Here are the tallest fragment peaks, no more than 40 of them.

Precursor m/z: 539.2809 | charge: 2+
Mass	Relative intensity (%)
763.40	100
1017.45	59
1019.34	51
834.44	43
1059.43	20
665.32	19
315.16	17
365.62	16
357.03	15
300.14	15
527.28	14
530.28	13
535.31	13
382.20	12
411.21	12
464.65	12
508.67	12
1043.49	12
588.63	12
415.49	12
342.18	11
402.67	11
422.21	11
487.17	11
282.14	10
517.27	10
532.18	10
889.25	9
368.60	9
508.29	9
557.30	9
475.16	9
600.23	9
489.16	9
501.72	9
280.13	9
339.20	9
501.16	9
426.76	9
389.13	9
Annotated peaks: 535.31 [y5]; 763.40 [y7]; 382.20 [y7++]; 834.44 [y8]; 315.16 [b3]; 530.28 [p-H2O++]; 300.14 [internal APM]; 342.18 [internal PMI]
Best hit: DKAPMISSTK
Conf.: tentative, 40%
Lower-ranked matches: anything else (tentative, 60%)
Observed mass: 1076.547 Da

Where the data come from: Organism(s): Caulobacter vibrioides NA1000. Recorded for this sample: strain: NA1000; medium: PYE. Protease used: trypsin. Instrument | timsTOF Pro.